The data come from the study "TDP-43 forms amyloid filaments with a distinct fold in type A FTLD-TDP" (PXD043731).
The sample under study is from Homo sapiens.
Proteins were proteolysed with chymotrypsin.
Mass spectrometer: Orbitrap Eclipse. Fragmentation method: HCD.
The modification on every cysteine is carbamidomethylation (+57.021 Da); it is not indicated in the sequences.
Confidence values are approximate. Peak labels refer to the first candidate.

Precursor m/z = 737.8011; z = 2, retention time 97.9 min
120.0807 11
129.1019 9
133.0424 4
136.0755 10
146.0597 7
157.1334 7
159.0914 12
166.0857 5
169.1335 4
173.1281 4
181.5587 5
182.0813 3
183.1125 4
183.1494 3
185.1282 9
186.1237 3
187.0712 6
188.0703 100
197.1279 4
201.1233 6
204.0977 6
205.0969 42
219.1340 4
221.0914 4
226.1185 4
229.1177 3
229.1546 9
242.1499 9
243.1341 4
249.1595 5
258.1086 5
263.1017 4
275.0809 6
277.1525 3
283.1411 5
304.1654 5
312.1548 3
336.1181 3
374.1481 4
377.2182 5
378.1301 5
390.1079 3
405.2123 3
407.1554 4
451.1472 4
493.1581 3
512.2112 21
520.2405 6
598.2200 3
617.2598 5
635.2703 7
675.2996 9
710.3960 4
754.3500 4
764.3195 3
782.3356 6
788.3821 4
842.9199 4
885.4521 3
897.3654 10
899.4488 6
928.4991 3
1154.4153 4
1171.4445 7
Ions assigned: 120.0807 = immonium F, 133.0424 = immonium C(cam), 136.0755 = immonium Y, 157.1334 = a2, 159.0914 = immonium W, 185.1282 = b2, 205.0969 = y1, 242.1499 = b3, 304.1654 = y2, 336.1181 = internal GYD, 374.1481 = internal CNV, 377.2182 = a4, 378.1301 = internal DDF, 390.1079 = internal N(+0.98)CN, 405.2123 = b4, 407.1554 = internal AGYD, 451.1472 = internal GYDD, 493.1581 = internal DDFN(+0.98), 520.2405 = b5, 617.2598 = b6-H2O, 635.2703 = b6, 764.3195 = b7-H2O, 782.3356 = b7, 897.3654 = b8, 1154.4153 = b10-NH3, 1171.4445 = b10
Rank 1: LAGYDDFN(+0.98)CNVW, probability 0.90; LAGYDDFNCN(+0.98)VW, probability 0.05
Positional isomers that this scan does not fully resolve.
Modifications: deamidation on N8; Molecular formula: C66H87N15O22S; Calculated monoisotopic mass: 1473.5871 Da; Precursor error: +0.4 ppm; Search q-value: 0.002; Observed mass: 1473.588 Da; Residues whose order the peaks leave open: L1-A2, C9-N10